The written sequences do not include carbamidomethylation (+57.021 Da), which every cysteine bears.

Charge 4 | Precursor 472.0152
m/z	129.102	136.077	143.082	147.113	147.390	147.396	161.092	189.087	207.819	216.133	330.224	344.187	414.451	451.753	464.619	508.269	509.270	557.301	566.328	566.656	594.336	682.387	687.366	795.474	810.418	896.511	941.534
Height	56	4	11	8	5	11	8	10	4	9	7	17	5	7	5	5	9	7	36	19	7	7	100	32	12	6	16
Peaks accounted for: y1-H2O = 129.102, y1 = 147.113, a2 = 161.092, b2 = 189.087, internal-SK = 216.133, y6++ = 344.187, y8++ = 451.753, y9++ = 509.270, y10-NH3++ = 557.301, y15+++ = 566.328, y6 = 687.366
Top hit: STIRPSLLDSKPGKEEK
Confidence in the match: 0.90
Other possibilities: none close
Chemical formula: C81H141N23O28
Calculated mass: 1884.0316 Da
Bonds covered: 5 of 16
Observed mass: 1884.032 Da
Order not fixed by the main ion series: S1-T2, I3-L8, S10-K11, P12-E16

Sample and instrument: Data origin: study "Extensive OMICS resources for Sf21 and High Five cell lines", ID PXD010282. The study covers Spodoptera frugiperda and Trichoplusia ni. Sample details: strain: High Five; material: cells; extract: tryptic peptides, high pH reversed-phase prefractionated; method: MaxQuant Andromeda peak list, HCD FTMS. For digestion, trypsin was used. Where isotope peaks gave a fragment's charge, it was converted to its singly charged m/z.